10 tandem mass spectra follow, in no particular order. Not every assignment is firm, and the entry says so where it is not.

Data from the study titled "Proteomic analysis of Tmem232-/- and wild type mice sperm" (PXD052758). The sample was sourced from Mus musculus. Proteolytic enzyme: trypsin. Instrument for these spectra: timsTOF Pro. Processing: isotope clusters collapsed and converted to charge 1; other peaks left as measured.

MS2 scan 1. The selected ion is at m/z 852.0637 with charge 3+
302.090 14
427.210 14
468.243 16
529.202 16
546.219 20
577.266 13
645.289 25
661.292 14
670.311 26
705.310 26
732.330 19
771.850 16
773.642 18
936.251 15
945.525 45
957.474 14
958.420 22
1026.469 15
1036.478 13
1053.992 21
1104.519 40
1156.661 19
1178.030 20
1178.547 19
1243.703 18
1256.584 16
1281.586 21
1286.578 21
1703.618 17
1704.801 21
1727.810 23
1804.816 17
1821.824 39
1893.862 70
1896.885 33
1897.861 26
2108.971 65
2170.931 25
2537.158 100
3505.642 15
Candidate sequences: not identified

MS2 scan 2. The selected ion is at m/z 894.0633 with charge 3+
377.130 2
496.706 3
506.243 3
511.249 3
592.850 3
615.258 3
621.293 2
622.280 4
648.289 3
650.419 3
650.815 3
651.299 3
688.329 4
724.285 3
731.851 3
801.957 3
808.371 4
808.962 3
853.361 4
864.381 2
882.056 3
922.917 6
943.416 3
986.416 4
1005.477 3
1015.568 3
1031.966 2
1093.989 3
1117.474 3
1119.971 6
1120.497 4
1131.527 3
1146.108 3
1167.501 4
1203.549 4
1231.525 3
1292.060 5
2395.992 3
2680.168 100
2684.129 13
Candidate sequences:
#1 PSSGLSC[+57.0215]FNSEQSPPLC[+57.0215]HDYELR, probability 60%
Identified fragments:
* 511.249 = b(6)-H2O
* 922.917 = y(15)++
* 1119.971 = y(18)++
* 1167.501 = y(19)-H2O++
* 1292.060 = y(22)++
* 2680.168 = p

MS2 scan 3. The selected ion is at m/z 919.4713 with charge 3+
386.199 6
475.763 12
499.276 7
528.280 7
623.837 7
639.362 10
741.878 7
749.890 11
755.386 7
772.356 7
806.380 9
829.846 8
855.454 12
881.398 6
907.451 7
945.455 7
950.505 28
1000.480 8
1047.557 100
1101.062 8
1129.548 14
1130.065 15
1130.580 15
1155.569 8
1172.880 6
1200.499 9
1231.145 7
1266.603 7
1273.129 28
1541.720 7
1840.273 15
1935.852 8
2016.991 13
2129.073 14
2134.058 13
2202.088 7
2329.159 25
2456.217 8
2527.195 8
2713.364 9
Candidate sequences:
#1 VLSQAGALQLGADFSQTPPVDDVLHR with a sodium ion in place of a proton (+21.982 Da) (unlocalised), probability 40%
Identified fragments:
* 475.763 = y(8)++
* 639.362 = y(5)
* 950.505 = y(8)
* 1000.480 = y(18)-NH3++
* 1047.557 = y(9)
* 1101.062 = y(20)++
* 1129.548 = y(21)++
* 1130.580 = y(10)-H2O
* 2016.991 = y(18)
* 2329.159 = y(22)
* 2527.195 = y(24)-NH3

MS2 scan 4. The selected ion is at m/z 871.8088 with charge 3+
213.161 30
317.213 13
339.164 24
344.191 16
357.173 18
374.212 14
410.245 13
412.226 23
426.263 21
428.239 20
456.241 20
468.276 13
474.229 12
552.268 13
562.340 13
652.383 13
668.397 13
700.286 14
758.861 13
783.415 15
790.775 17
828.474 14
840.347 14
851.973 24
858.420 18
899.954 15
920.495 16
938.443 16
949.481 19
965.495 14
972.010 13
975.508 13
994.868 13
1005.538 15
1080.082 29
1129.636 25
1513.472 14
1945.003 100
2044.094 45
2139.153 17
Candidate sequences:
#1 ENLVLVNEQGQILEIFTHFAVAK at M+1, probability 70%
Identified fragments:
* 317.213 = y(3)
* 339.164 = b(3)-H2O
* 357.173 = b(3)
* 456.241 = b(4)
* 668.397 = b(6)
* 920.495 = y(8)
* 1945.003 = y(17)
* 2044.094 = y(18)
* 2139.153 = y(19)-H2O

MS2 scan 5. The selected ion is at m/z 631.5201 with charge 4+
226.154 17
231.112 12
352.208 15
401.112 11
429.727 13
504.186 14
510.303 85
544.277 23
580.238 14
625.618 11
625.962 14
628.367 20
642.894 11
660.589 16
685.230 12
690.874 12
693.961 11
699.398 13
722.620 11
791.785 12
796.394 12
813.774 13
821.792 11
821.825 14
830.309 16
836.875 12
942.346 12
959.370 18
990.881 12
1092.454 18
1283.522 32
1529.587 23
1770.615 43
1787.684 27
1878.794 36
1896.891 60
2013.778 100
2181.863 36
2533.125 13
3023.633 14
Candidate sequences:
#1 KAAAPAPEEEMDEC[+57.0215]EQALAAEPK + a calcium ion in place of two protons (+37.947 Da) (site open), probability 40%
Identified fragments:
* 226.154 = y(2)-H2O
* 510.303 = b(6)
* 628.367 = y(6)
* 699.398 = y(7)
* 1283.522 = y(11)
* 1529.587 = y(13)
* 1787.684 = y(15)
* 2013.778 = y(17)
* 2181.863 = y(19)

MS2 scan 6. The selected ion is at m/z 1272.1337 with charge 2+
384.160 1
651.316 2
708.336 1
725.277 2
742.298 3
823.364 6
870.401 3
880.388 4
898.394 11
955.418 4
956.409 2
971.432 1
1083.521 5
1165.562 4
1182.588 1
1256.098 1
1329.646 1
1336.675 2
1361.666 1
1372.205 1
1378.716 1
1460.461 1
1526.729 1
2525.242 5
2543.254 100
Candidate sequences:
#1 GYYEQTGVGPLPVVLFN[+0.9840]GMPFEK, probability 90%
Molecular formula: C120H175N25O34S
Intensity explained: 91%
Bond coverage: 10 of 22
Species: Mus musculus
Identified fragments:
* 384.160 = b(3)
* 651.316 = y(5)
* 708.336 = y(6)
* 725.277 = b(6)-NH3
* 742.298 = b(6)
* 823.364 = y(7)
* 870.401 = a(8)
* 880.388 = b(8)-H2O
* 898.394 = b(8)
* 955.418 = b(9)
* 1083.521 = y(9)
* 1165.562 = b(11)
* 1182.588 = y(10)
* 1361.666 = b(13)
* 1378.716 = y(12)
* 2543.254 = p

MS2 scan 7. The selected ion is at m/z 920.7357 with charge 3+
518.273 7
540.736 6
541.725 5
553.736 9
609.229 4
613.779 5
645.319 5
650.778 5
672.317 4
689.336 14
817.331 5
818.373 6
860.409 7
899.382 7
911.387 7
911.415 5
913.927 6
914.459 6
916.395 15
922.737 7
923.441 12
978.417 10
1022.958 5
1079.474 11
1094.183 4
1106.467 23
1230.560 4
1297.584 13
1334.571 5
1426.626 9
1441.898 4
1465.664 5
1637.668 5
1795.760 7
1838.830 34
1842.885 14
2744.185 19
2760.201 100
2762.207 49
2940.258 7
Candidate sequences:
#1 C[+57.0215]GVC[+57.0215]Q[-17.0265]KTVYFAEEVQC[+57.0215]EGNSFHK, probability 70%
Identified fragments:
* 518.273 = y(4)
* 553.736 = y(9)++
* 613.779 = b(10)++
* 672.317 = y(6)-NH3
* 689.336 = y(6)
* 817.331 = b(7)
* 818.373 = y(7)
* 899.382 = b(8)-NH3
* 916.395 = b(8)
* 978.417 = y(8)
* 1022.958 = y(17)++
* 1079.474 = b(9)
* 1106.467 = y(9)
* 1297.584 = b(11)
* 1334.571 = y(11)
* 1426.626 = b(12)
* 1637.668 = b(14)-NH3
* 2760.201 = p

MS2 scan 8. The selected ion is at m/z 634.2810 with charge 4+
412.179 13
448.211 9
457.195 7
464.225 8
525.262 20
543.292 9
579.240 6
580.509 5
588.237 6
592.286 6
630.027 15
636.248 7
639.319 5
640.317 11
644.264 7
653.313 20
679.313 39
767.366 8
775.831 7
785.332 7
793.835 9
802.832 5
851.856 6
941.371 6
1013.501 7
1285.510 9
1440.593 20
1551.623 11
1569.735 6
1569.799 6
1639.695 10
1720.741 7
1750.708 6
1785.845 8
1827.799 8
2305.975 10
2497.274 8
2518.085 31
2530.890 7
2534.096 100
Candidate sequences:
#1 QT[-18.0106]EALQNQAQHQEDDHSQMGTR, probability 15%
#2 QTE[-18.0106]ALQNQAQHQEDDHSQMGTR, probability 15%
#3 QTEALQNQAQHQEDD[-18.0106]HSQMGTR, probability 5%
These differ only in where the modification sits.
Identified fragments, assuming the first:
* 412.179 = b(4)
* 457.195 = y(8)-H2O++
* 464.225 = y(4)
* 525.262 = b(5)
* 579.240 = y(10)-H2O++
* 588.237 = y(10)++
* 592.286 = y(5)
* 630.027 = p-NH3++++
* 653.313 = b(6)
* 679.313 = y(6)
* 767.366 = b(7)
* 775.831 = y(13)-H2O++
* 793.835 = b(14)-NH3++
* 1285.510 = y(11)-H2O
* 1440.593 = y(12)
* 1551.623 = y(13)-NH3
* 1639.695 = y(14)
* 1750.708 = y(15)-NH3
* 2305.975 = y(20)-NH3
* 2534.096 = p

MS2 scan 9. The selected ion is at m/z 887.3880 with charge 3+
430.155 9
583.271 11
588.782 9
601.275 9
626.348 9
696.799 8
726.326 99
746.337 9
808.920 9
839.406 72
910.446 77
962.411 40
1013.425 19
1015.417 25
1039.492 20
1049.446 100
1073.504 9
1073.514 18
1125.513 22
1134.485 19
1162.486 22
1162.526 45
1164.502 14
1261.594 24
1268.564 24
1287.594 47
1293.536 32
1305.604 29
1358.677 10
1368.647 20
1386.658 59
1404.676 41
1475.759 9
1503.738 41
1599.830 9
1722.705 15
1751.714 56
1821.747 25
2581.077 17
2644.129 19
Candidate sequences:
#1 ANFSLPEKC[+57.0215]DYMDEVTYGELEK with a sodium ion in place of a proton (+21.982 Da) (unlocalised), probability 40%
Identified fragments:
* 839.406 = y(7)
* 1162.526 = b(10)
* 1164.502 = y(19)++
* 1722.705 = b(14)
* 1821.747 = b(15)

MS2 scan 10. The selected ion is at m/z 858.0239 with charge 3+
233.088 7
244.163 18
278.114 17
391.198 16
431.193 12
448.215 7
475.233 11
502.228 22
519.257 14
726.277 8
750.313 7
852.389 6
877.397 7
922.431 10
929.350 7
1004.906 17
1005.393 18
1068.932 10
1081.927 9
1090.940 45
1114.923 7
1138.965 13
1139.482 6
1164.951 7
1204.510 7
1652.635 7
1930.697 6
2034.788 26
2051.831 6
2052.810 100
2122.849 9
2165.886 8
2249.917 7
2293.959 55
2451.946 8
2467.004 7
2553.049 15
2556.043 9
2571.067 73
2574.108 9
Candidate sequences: none found